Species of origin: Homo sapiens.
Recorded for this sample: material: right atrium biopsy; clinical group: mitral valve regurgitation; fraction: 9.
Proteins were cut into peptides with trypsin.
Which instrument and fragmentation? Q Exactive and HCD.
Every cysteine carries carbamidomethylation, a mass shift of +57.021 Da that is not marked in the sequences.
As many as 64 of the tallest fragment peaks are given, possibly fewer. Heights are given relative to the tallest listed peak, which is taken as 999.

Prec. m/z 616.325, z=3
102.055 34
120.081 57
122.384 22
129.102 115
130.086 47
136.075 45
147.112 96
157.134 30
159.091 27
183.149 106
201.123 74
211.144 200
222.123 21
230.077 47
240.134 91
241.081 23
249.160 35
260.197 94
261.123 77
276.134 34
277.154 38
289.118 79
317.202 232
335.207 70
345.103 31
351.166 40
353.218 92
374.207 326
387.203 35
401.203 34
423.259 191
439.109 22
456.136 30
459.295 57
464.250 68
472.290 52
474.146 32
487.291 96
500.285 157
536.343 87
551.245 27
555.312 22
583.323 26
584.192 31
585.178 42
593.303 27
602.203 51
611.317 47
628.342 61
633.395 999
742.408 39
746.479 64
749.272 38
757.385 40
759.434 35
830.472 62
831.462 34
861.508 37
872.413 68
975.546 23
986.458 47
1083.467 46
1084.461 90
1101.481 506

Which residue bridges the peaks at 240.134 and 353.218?
A difference of 113.084 is observed; it matches leucine or isoleucine (L/I), residue mass 113.084.

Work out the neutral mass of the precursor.
Computed: 1845.953 Da. Method: (m/z − 1.00728) × 3.

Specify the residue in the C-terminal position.
Residue: lysine (K).

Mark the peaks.
* 102.055 = imm E
* 120.081 = imm F
* 129.102 = y1-H2O
* 130.086 = y1-NH3
* 136.075 = imm Y
* 147.112 = y1
* 183.149 = int(IP-CO)
* 211.144 = int(IP)
* 222.123 = b2-H2O
* 230.077 = int(DN)
* 240.134 = b2
* 249.160 = int(LY-CO)
* 260.197 = y2
* 276.134 = int(FQ)
* 277.154 = int(LY)
* 317.202 = y5++
* 335.207 = b3-H2O
* 345.103 = int(DND)
* 353.218 = b3
* 374.207 = int(PLY)
* 423.259 = y3
* 472.290 = a4
* 474.146 = int(EDND)
* 487.291 = int(IPLY)
* 500.285 = b4
* 536.343 = y4
* 551.245 = b9++
* 611.317 = b5-NH3
* 628.342 = b5
* 633.395 = y5
* 746.479 = y6
* 757.385 = b6
* 861.508 = y7
* 872.413 = b7
* 975.546 = y8
* 986.458 = b8
* 1083.467 = b9-H2O
* 1084.461 = b9-NH3
* 1101.481 = b9

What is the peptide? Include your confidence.
[Gln->pyro-Glu]-QKLFQEDNDIPLYLK, confident

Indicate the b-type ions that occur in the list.
b2, b3, b4, b5, b6, b7, b8 and b9.

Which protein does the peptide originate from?
Cytochrome c oxidase subunit 7A1, mitochondrial (COX7A1, P24310), residues 30 to 44.

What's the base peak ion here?
The m/z 633.395 peak is y5, meaning the last 5 residues (PLYLK), charge 1+.

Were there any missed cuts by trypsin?
The enzyme failed to cut after K2, giving a count of 1.